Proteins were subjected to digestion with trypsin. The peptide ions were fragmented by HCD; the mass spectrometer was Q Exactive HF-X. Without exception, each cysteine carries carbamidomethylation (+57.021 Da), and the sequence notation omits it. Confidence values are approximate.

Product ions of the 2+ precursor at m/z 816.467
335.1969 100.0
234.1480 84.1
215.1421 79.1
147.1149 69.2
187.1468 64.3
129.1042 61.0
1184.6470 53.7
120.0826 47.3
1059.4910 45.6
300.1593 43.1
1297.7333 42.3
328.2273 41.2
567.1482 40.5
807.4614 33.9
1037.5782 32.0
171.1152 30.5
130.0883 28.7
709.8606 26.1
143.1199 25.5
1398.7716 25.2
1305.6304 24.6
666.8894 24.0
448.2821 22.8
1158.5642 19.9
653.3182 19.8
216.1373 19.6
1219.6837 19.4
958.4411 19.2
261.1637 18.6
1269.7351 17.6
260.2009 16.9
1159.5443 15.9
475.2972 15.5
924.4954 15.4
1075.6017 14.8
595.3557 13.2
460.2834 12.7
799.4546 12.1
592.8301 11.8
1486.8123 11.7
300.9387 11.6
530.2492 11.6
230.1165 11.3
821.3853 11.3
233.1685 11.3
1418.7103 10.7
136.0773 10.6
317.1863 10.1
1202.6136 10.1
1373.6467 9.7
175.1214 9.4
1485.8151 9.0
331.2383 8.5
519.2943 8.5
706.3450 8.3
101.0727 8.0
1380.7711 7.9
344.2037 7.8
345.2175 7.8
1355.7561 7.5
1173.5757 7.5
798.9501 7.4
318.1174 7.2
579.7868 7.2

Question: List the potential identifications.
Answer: GLEIPREEIFITSK, almost certain

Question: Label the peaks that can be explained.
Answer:
mz,ion
120.0826,imm F
129.1042,y1-H2O
130.0883,y1-NH3
143.1199,a2
147.1149,y1
171.1152,b2
216.1373,y2-H2O
233.1685,int IF-CO
234.1480,y2
261.1637,int IF
300.1593,b3
317.1863,y3-H2O
335.1969,y3
448.2821,y4
519.2943,b9(2+)
592.8301,b10(2+)
595.3557,y5
666.8894,y11(2+)
807.4614,precursor-H2O(2+)
924.4954,b8
1037.5782,b9
1184.6470,b10
1219.6837,y10
1269.7351,a11
1297.7333,b11
1380.7711,b12-H2O
1398.7716,b12
1485.8151,b13
1486.8123,b13 M+1
Further peaks fit a co-eluting peptide: TIIFVTHDMDEALK, 2+, precursor 816.93. Ions: b2 215.1421, y2 260.2009, b3 328.2273, y3 331.2383, y4 460.2834, b4 475.2972, y7 821.3853, y8 958.4411, y9 1059.4910, y10 1158.5642, b10 1173.5757, y11 1305.6304, y12 1418.7103